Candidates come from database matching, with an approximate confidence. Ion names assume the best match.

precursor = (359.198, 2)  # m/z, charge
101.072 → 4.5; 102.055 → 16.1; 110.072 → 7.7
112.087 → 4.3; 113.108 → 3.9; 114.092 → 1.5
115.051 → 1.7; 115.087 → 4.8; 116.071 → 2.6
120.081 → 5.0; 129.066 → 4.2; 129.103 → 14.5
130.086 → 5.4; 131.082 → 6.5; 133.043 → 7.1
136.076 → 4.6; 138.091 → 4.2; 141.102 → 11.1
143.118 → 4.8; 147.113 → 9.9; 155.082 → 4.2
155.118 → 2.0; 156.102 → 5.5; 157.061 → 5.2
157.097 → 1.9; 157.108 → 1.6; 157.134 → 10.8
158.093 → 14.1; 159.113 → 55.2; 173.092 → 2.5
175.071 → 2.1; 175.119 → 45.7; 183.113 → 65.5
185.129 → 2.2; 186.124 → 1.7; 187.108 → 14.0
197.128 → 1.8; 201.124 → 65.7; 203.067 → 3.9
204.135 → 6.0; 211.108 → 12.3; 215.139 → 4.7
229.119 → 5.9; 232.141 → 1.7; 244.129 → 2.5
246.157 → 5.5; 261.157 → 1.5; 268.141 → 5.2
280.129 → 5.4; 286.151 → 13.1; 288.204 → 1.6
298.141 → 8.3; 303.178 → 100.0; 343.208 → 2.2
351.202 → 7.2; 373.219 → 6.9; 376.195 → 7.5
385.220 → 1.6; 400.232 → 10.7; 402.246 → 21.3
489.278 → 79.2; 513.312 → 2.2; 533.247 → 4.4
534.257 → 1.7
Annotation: 175.119 y1+ +R; 246.157 y2+ +A; 303.178 y3+ +G; 402.246 y4+ +V; 489.278 y5+ +S; 229.119 b2+ +EV; 157.108 y1-H2O+; 158.093 y1-NH3+; 286.151 y3-NH3+; 385.220 y4-NH3+; 211.108 b2-H2O+; 298.141 b3-H2O+; 102.055 a1+; 201.124 a2+; 101.072 int. GA-CO; 129.066 int. GA; 129.103 int. VG-CO; 157.097 int. VG; 159.113 int. VS-CO; 187.108 int. VS; 244.129 int. SVG; 112.087 imm R-NH3
Possible peptides:
  EVSVGAR	0.98
Modifications: none | Molecular formula: C29H52N10O11 | Explained intensity: 66% | Bonds covered: 5 of 6 | Source protein: RRP12-like protein (RRP12, Q5JTH9) | Protein positions: 868-874 | Observed mass: 716.381 Da

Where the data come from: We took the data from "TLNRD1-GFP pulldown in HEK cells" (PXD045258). Species sampled: Homo sapiens. Recorded for this sample: strain: HEK293T; material: cell lysate; genotype: transient expression of GFP-TLNRD1; treatment: GFP-TLNRD1 bait; medium: DMEM with 10% fetal bovine serum; extract: GFP-Trap pulldown. The protein sample was treated with trypsin for digestion. MS instrument: Orbitrap Fusion Lumos | fragmentation: HCD.